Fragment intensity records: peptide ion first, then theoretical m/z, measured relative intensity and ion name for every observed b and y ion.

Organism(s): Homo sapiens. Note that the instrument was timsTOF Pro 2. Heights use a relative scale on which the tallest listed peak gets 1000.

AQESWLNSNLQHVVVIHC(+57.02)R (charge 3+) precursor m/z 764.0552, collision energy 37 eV
329.146 (253) <b3>
335.150 (542) <y2>
416.178 (265) <b4>
472.209 (273) <y3>
510.282 (696) <y8(2+)>
574.311 (423) <y9(2+)>
585.293 (324) <y4>
684.361 (221) <y5>
687.875 (862) <y11(2+)>
715.341 (364) <b6>
731.391 (292) <y12(2+)>
783.429 (71) <y6>
788.412 (538) <y13(2+)>
844.954 (585) <y14(2+)>
882.498 (490) <y7>
937.994 (1000) <y15(2+)>
981.510 (277) <y16(2+)>
1019.557 (700) <y8>
1046.031 (791) <y17(2+)>

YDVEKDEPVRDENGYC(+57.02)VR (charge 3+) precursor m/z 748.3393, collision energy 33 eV
507.209 (762) <b4>
673.815 (413) <b11(2+)>
750.330 (301) <b6>
768.346 (524) <y6>
804.857 (455) <y13(2+)>
823.868 (644) <b14(2+)>
868.905 (958) <y14(2+)>
879.373 (623) <b7>
933.426 (1000) <y15(2+)>

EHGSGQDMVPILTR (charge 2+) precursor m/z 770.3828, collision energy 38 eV
267.109 (488) <b2>
324.130 (376) <b3>
411.162 (303) <b4>
468.184 (286) <b5>
502.335 (80) <y4>
596.242 (498) <b6>
599.388 (1000) <y5>
698.456 (328) <y6>
711.269 (38) <b7>
829.496 (610) <y7>
842.310 (380) <b8>
941.378 (143) <b9>
944.523 (422) <y8>
1072.582 (230) <y9>
1129.603 (63) <y10>
1151.515 (139) <b11>
1273.657 (164) <y12>

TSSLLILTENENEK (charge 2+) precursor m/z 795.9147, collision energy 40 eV
276.119 (546) <b3>
389.203 (706) <b4>
502.287 (386) <b5>
615.371 (988) <b6>
633.284 (368) <y5>
762.326 (460) <y6>
863.374 (1000) <y7>
976.458 (840) <y8>
1089.542 (417) <y9>
1202.626 (344) <y10>
1315.674 (718) <b12>
1315.710 (706) <y11>
1489.774 (368) <y13>

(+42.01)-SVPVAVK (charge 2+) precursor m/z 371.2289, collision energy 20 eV
229.118 (32) <b2>
246.181 (117) <y2>
317.218 (193) <y3>
425.239 (223) <b4>
496.277 (143) <b5>
513.340 (1000) <y5>
595.345 (60) <b6>

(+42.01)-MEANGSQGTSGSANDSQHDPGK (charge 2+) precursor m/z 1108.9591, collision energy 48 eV
301.187 (670) <y3>
303.101 (741) <b2>
488.181 (1000) <b4>
545.202 (365) <b5>
553.273 (694) <y5>
768.363 (353) <y7>
817.315 (129) <b8>
883.390 (53) <y8>
997.433 (453) <y9>
1068.470 (600) <y10>
1299.556 (547) <y13>

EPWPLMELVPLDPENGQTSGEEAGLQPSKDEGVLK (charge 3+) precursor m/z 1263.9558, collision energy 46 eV
416.287 (727) <y4>
754.359 (760) <b6>
972.536 (74) <y9>
1095.554 (769) <b9>
1185.575 (950) <y23(2+)>
1348.156 (1000) <y26(2+)>
1454.233 (727) <y28(2+)>

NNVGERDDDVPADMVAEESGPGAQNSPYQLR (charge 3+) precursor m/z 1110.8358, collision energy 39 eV
615.815 (1000) <y11(2+)>
644.326 (408) <y12(2+)>
676.378 (693) <y5>
687.842 (575) <y13(2+)>
699.300 (570) <b13(2+)>
763.410 (520) <y6>
814.354 (212) <b15(2+)>
816.884 (542) <y15(2+)>
877.453 (514) <y7>
978.916 (246) <b18(2+)>
1005.511 (492) <y8>
1022.432 (458) <b19(2+)>
1050.942 (408) <b20(2+)>
1076.548 (145) <y9>
1114.476 (586) <b10>
1127.979 (441) <b22(2+)>
1284.549 (346) <b25(2+)>
1287.644 (704) <y12>
1374.676 (212) <y13>

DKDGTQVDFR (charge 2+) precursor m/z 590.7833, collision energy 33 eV
322.187 (466) <y2>
359.156 (311) <b3>
536.283 (671) <y4>
664.341 (1000) <y5>
765.389 (46) <y6>
822.410 (498) <y7>
937.437 (397) <y8>

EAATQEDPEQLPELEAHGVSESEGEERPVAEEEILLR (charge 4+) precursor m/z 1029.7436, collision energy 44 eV
272.124 (416) <b3>
373.172 (841) <b4>
630.273 (1000) <b6>
643.414 (593) <y5>
745.300 (779) <b7>
971.395 (814) <b9>
1036.511 (920) <y18(2+)>
1086.045 (398) <y19(2+)>
1099.454 (496) <b10>
1114.556 (805) <y20(2+)>
1509.257 (805) <y27(2+)>
1680.760 (460) <b15>

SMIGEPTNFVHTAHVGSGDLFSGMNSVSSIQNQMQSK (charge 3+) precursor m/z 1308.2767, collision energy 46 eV
518.228 (523) <b5>
621.302 (1000) <y5>
976.488 (701) <y8>
1063.520 (869) <y9>
1076.508 (907) <b10>
1213.567 (514) <b11>
1269.589 (84) <y24(2+)>
1336.653 (607) <y12>
1355.632 (691) <y26(2+)>
1387.139 (766) <b27(2+)>
1450.695 (729) <y13>

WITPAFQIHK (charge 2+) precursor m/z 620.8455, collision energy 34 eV
284.172 (281) <y2>
397.256 (482) <y3>
401.218 (385) <b3>
525.314 (348) <y4>
672.383 (666) <y5>
743.420 (405) <y6>
840.473 (321) <y7>
941.520 (1000) <y8>
957.519 (90) <b8>
1054.604 (261) <y9>

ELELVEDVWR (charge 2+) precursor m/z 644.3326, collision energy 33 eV
361.198 (279) <y2>
372.177 (634) <b3>
460.267 (601) <y3>
485.261 (492) <b4>
575.294 (781) <y4>
704.336 (514) <y5>
803.405 (902) <y6>
916.489 (1000) <y7>
1045.531 (323) <y8>